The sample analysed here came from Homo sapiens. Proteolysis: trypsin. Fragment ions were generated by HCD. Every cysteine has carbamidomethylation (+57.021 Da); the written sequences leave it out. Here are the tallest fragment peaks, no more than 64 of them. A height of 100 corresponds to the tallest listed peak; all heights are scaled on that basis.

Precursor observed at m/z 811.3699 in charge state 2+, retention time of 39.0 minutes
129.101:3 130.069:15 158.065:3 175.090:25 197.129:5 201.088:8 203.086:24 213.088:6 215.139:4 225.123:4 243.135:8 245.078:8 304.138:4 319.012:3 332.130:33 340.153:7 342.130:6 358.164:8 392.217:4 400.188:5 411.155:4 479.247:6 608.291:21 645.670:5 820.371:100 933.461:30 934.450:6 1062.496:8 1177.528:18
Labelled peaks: y4 (392.217); y5 +S (479.247); y6 +E (608.291); y8 +PD (820.371); y9 +L (933.461); y10 +Q[Deamidated] (1062.496); y11 +D (1177.528); b2 +MA (203.086); b3 +E (332.130); y1-H2O (129.101); a2 (175.090); a3 (304.138); int(AE) (201.088); int(PD) (213.088); int(EL-CO) (215.139); int(EL-H2O) (225.123); int(EL) (243.135); int(DQ[Deamidated]) (245.078); int(ELD-H2O) (340.153); int(PDE) (342.130); int(ELD) (358.164)
ID: MAELDQ[Deamidated]LPDESSSAK
Estimated confidence: 0.99
Molecular formula: C66H108N16O29S
Monoisotopic mass: 1620.7189 Da
Precursor mass error: +3.9 ppm
Explained intensity: 88%
Cleavages seen: 9 of 14
Protein's organism: Homo sapiens
Measured neutral mass: 1620.725 Da